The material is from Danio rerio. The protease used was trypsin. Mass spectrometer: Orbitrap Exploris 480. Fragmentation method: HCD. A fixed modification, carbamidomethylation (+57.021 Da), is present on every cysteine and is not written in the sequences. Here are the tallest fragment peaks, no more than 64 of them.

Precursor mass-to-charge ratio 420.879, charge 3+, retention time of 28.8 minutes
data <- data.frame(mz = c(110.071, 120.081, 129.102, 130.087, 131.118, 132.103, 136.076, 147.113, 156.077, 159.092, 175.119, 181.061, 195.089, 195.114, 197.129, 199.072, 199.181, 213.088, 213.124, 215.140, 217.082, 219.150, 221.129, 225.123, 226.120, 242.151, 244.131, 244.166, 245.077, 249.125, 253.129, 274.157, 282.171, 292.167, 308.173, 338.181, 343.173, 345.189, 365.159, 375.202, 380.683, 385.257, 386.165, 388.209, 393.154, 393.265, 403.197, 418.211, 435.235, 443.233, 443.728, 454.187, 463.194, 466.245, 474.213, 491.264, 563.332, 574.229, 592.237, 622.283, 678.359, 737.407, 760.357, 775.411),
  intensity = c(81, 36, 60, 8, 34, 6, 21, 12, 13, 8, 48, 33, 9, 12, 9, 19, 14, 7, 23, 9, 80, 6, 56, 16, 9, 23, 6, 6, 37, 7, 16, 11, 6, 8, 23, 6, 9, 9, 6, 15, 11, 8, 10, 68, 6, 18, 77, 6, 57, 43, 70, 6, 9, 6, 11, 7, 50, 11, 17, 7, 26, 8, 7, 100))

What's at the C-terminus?
R (arginine).

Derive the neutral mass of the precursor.
In daltons, 1259.615, from (m/z − 1.00728) × 3.

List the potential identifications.
DELQPDKPYR (confidence 0.99)

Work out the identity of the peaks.
775.41 is y6, 217.08 is a2, 443.73 is y7-NH3++, 388.21 is y6++, 435.24 is y3, 563.33 is y4, 175.12 is y1, 443.23 is y7-H2O++, 245.08 is b2, 678.36 is y5, 242.15 is internal LQ, 136.08 is imm Y, 226.12 is internal QP, 213.09 is internal PD, 418.21 is y3-NH3, 282.17 is y4++, 338.18 is y2, 244.13 is internal DK

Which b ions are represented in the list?
b2.

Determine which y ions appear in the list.
y1, y2, y3, y4, y5 and y6.

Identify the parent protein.
4-aminobutyrate aminotransferase, mitochondrial isoform X1 (abat, A0AC58IH31), residues 368 to 377.